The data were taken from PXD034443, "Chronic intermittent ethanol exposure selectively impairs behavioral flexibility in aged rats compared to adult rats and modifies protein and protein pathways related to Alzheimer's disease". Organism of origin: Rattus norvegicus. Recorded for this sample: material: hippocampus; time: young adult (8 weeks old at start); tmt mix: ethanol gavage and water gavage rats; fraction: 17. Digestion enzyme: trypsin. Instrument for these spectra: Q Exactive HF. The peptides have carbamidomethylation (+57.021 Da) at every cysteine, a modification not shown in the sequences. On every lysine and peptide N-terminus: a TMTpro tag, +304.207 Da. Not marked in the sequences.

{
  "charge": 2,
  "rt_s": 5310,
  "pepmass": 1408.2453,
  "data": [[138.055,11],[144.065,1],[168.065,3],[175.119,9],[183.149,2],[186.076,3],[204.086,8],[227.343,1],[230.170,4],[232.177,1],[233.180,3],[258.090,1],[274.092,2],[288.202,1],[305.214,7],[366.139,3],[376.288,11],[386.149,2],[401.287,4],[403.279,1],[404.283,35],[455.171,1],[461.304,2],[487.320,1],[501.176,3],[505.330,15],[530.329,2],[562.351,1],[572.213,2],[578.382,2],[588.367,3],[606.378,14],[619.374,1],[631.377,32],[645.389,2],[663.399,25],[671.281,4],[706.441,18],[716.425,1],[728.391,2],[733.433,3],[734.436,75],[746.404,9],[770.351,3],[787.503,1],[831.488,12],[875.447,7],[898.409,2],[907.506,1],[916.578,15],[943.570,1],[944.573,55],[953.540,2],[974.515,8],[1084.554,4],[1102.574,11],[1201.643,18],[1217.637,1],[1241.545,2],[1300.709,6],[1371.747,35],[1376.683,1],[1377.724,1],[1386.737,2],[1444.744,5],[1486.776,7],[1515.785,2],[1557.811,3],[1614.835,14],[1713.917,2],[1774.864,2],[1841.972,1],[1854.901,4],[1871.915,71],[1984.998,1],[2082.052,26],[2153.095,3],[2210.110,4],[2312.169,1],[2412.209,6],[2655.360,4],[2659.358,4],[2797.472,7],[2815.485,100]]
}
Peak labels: 175.119 -> y1 +R, 288.202 -> y2 +I, 401.287 -> y3 +L, 530.329 -> y4 +E, 631.377 -> y5 +T, 746.404 -> y6 +D, 875.447 -> y7 +E, 974.515 -> y8 +V, 1102.574 -> y9 +Q, 1300.709 -> y11 +VV, 1371.747 -> y12 +A, 1486.776 -> y13 +D, 1557.811 -> y14 +A, 1774.864 -> y16 +CG, 1871.915 -> y17 +P, 1984.998 -> y18 +I, 2082.052 -> y19 +P, 2153.095 -> y20 +A, 2210.110 -> y21 +G, 2412.209 -> y23 +TT, 404.283 -> b1 +V, 505.330 -> b2 +T, 606.378 -> b3 +T, 663.399 -> b4 +G, 734.436 -> b5 +A, 831.488 -> b6 +P, 944.573 -> b7 +I, 1444.744 -> b12, 1515.785 -> b13 +A, 1614.835 -> b14 +V, 1713.917 -> b15 +V, 1841.972 -> b16 +Q, 728.391 -> y6-18, 1084.554 -> y9-18, 1854.901 -> y17-17, 487.320 -> b2-18, 588.367 -> b3-18, 645.389 -> b4-18, 716.425 -> b5-18, 376.288 -> a1, 578.382 -> a3, 706.441 -> a5, 916.578 -> a7, 2815.485 -> parent, 258.090 -> int. PC, 386.149 -> int. PCGA, 501.176 -> int. PCGAD, 572.213 -> int. PCGADA, 305.214 -> tag ion
Suggested sequence: VTTGAPIPCGADAVVQVEDTELIR
How sure: 99%
Next best: n/a
Modifications: only the fixed ones; Elemental formula: C115[13C]7H204N30[15N]2O41S; Error: +0.1 ppm; Intensity explained: 86%; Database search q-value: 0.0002; Protein: Gephyrin (Gphn, Q03555); Measured neutral mass: 2814.476 Da; Residues whose order the peaks leave open: C9-G10